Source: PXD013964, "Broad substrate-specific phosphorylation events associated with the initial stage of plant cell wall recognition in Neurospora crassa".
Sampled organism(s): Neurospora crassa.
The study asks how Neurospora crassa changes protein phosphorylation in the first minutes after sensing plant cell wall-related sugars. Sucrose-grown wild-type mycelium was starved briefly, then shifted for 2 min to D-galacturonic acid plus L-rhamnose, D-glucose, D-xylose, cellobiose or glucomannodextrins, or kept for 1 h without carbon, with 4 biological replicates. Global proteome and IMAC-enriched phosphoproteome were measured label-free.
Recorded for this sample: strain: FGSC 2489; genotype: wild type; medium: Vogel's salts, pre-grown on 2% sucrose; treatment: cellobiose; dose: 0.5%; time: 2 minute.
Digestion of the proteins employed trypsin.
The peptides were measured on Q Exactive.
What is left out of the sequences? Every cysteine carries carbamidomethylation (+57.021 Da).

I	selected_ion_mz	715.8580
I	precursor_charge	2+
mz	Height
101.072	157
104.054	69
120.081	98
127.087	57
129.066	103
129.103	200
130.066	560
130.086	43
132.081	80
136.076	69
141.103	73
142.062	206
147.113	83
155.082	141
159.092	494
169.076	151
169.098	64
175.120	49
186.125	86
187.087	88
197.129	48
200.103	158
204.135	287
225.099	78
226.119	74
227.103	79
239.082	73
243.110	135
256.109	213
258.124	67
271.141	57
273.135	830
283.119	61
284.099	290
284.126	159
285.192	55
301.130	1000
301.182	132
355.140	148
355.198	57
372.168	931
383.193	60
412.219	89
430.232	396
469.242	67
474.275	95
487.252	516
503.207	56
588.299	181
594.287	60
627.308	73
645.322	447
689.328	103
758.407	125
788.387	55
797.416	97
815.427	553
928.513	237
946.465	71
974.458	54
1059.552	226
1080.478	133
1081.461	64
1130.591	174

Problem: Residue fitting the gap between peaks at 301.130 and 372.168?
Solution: Taking the difference yields 71.038, in agreement with alanine (A), residue mass 71.037.

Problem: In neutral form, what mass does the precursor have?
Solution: Result 1429.701 Da; calc: (m/z − 1.00728) × 2.

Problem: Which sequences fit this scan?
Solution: NWAMIGLGTGPEGK
Estimated confidence: very high, 99%

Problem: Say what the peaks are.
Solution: 104.054 -> immonium M, 127.087 -> internal-GP-CO, 129.103 -> y1-H2O, 130.086 -> y1-NH3, 147.113 -> y1, 155.082 -> internal-GP, 159.092 -> immonium W, 186.125 -> y2-H2O, 204.135 -> y2, 227.103 -> internal-PE, 258.124 -> internal-WA, 273.135 -> a2, 283.119 -> b2-H2O, 284.126 -> internal-GPE, 301.130 -> b2, 355.140 -> b3-NH3, 372.168 -> b3, 412.219 -> y4-H2O, 430.232 -> y4, 469.242 -> y5-H2O, 487.252 -> y5, 503.207 -> b4, 588.299 -> y6, 627.308 -> y7-H2O, 645.322 -> y7, 758.407 -> y8, 797.416 -> y9-H2O, 815.427 -> y9, 928.513 -> y10, 1059.552 -> y11, 1130.591 -> y12

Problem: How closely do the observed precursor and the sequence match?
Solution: We calculate m/z 715.8585, so the error is -0.7 ppm.